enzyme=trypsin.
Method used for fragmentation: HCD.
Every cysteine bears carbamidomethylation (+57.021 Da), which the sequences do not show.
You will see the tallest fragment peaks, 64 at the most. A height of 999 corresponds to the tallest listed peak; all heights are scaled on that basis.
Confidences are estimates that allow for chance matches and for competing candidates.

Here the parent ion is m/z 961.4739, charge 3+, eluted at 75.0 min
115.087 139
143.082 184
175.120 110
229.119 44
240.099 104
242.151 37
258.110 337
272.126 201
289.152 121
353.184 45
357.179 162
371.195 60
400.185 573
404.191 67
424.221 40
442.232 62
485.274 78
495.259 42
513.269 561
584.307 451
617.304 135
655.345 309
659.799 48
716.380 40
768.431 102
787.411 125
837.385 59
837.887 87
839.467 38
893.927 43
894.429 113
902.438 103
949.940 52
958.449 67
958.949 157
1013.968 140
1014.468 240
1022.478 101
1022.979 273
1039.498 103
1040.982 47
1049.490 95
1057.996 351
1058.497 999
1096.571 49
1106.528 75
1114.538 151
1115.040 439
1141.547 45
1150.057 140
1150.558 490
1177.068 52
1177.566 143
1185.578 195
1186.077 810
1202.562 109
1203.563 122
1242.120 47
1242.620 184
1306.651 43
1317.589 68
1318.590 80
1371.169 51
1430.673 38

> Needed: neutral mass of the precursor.
2881.400 Da, obtained as 3 × (m/z − 1.00728).

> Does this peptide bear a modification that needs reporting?
Yes. The peptide carries the following: carbamylation on the N-terminus.

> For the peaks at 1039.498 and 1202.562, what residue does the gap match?
The peaks are 163.064 apart, matching tyrosine (Y) with residue mass 163.063.

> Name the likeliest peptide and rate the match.
* [+43.0058]-VEQIAAIAQELNELDYHDAVNVNDR (confident, 99%)

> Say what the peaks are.
400.185  b(3)
513.269  b(4)
584.307  b(5)
1057.996  y(18)²⁺
258.110  int. EQ
655.345  b(6)
1014.468  y(17)-NH3²⁺ isotope
272.126  b(2)
1185.578  y(21)²⁺
143.082  b(1)
357.179  int. ELN
1114.538  y(19)²⁺
1013.968  y(17)-NH3²⁺
1150.057  y(20)²⁺
115.087  a(1)
617.304  y(5)
787.411  y(7)
1203.563  y(10) isotope
175.120  y(1)
1202.562  y(10)
240.099  int. EQ-H2O
902.438  y(8)
1039.498  y(9)
768.431  b(7)
1022.478  y(17)²⁺
1049.490  y(18)-NH3²⁺
837.887  y(14)²⁺ isotope
1318.590  y(11) isotope
485.274  a(4)
1317.589  y(11)
958.449  y(16)²⁺
404.191  y(3)
442.232  int. EQIA
371.195  int. EQI
837.385  y(14)²⁺
949.940  y(16)-NH3²⁺
1177.068  y(21)-NH3²⁺
1096.571  b(10)
1242.120  y(22)²⁺
1141.547  y(20)-NH3²⁺
353.184  int. EQI-H2O
229.119  int. LD
893.927  y(15)²⁺
495.259  b(4)-H2O
716.380  y(6)
1430.673  y(12)
839.467  b(8)
242.151  int. QI

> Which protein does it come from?
Alpha-actinin-2 (ACTN2, P35609), residues 458 to 482.